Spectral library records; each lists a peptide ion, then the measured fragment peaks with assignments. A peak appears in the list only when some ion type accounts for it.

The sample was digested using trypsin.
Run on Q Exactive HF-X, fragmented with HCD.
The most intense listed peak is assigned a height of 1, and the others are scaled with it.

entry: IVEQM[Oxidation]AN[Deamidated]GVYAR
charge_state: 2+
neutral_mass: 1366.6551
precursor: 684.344
mz_values: [136.078, 175.122, 185.168, 213.163, 240.101, 246.160, 258.112, 357.182, 409.225, 513.747, 565.318, 652.347, 680.346, 751.382, 834.426, 898.420, 1155.525]
intensity_values: [0.142, 0.967, 1.000, 0.735, 0.172, 0.191, 0.178, 0.117, 0.380, 0.119, 0.498, 0.110, 0.783, 0.809, 0.146, 0.407, 0.417]
assignment: ["Y immonium", "y1", "a2", "b2", "int EQ-H2O", "y2", "int EQ", "int VEQ", "y3", "y9(2+)", "y5", "precursor-CH4SO(2+)", "y6", "y7", "y8-CH4SO", "y8", "y10"]
Match confidence: high, 99%

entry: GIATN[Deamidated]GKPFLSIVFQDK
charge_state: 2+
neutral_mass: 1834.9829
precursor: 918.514
mz_values: [120.083, 129.104, 143.120, 147.115, 171.115, 242.153, 262.143, 301.156, 343.205, 390.204, 402.205, 537.275, 636.346, 689.901, 747.413, 797.938, 798.439, 833.457, 909.509, 1193.672]
intensity_values: [0.224, 0.706, 0.400, 0.360, 0.557, 0.617, 0.311, 0.226, 0.193, 0.216, 0.274, 0.512, 0.304, 0.238, 0.195, 0.221, 0.240, 0.343, 0.249, 1.000]
assignment: ["F immonium", "y1-H2O", "a2", "y1", "b2", "b3", "y2", "int N[Deamidated]GK", "b4", "y3", "int TN[Deamidated]GK", "y4", "y5", "y12(2+)", "y13(2+)", "y14(2+)", "y14(2+)+i", "y15(2+)", "precursor-H2O(2+)", "y10"]
Match confidence: high, 99%

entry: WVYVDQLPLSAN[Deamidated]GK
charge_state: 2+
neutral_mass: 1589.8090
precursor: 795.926
mz_values: [129.104, 136.078, 159.094, 204.137, 235.148, 244.096, 258.164, 263.143, 286.159, 319.167, 343.166, 357.183, 378.171, 390.204, 449.225, 477.237, 484.247, 506.231, 669.365, 687.377, 800.463, 911.495, 928.524, 1043.552, 1142.622, 1305.687]
intensity_values: [0.049, 0.142, 0.203, 0.085, 0.191, 0.056, 1.000, 0.108, 0.639, 0.067, 0.039, 0.043, 0.047, 0.067, 0.240, 0.182, 0.135, 0.051, 0.067, 0.822, 0.156, 0.077, 0.074, 0.302, 0.188, 0.291]
assignment: ["y1-H2O", "Y immonium", "W immonium", "y2", "int VY-CO", "int DQ", "a2", "int VY", "b2", "y3", "int VDQ", "int DQL", "int YVD", "y4", "b3", "y5", "int PLSAN[Deamidated]", "int YVDQ", "y7-H2O", "y7", "y8", "y9-NH3", "y9", "y10", "y11", "y12"]
Match confidence: high, 99%

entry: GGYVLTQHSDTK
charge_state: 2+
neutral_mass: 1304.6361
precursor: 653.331
mz_values: [129.104, 130.089, 136.078, 147.115, 248.164, 278.117, 349.193, 377.187, 450.226, 465.245, 514.781, 587.287, 698.322, 715.345, 798.388, 816.394, 911.473, 929.482, 1028.553, 1058.508]
intensity_values: [0.272, 0.082, 1.000, 0.215, 0.485, 0.920, 0.260, 0.335, 0.144, 0.094, 0.116, 0.232, 0.095, 0.119, 0.071, 0.569, 0.091, 0.617, 0.155, 0.134]
assignment: ["y1-H2O", "y1-NH3", "Y immonium", "y1", "y2", "b3", "a4", "b4", "y4", "y8(2+)", "y9(2+)", "y5", "y6-NH3", "y6", "y7-H2O", "y7", "y8-H2O", "y8", "y9", "b10"]
Match confidence: high, 99%